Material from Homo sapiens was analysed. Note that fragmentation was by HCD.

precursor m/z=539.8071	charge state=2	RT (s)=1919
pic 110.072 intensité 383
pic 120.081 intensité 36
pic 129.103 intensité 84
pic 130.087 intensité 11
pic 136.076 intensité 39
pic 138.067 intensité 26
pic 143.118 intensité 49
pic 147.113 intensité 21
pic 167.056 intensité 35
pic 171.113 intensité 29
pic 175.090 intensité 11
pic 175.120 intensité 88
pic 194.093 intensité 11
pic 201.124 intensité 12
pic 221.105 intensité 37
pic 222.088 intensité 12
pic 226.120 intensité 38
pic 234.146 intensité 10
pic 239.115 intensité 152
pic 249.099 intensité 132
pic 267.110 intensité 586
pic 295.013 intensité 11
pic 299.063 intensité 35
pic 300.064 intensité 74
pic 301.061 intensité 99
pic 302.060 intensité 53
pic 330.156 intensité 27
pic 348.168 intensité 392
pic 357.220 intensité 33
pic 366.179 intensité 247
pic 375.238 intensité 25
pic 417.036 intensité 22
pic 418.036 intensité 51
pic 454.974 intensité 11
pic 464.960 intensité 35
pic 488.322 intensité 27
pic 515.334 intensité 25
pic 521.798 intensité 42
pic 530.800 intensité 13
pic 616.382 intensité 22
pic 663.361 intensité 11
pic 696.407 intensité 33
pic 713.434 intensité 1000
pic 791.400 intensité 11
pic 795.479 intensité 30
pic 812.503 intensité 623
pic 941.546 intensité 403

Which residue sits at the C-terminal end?
Arginine, i.e. R.

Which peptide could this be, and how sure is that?
1. HEVPQISIR (confident)

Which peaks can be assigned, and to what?
imm. H = 110.07, y1 = 175.12, int(IS) = 201.12, int(PQ) = 226.12, a2 = 239.12, b2-H2O = 249.10, b2 = 267.11, b3-H2O = 348.17, y6(2+) = 357.22, b3 = 366.18, y3 = 375.24, y4 = 488.32, parent-H2O(2+) = 530.80, y5 = 616.38, y6-NH3 = 696.41, y6 = 713.43, y7-NH3 = 795.48, y7 = 812.50, y8 = 941.55

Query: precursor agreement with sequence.
Taking 539.8038 as the calculated m/z, the error equals +6.1 ppm.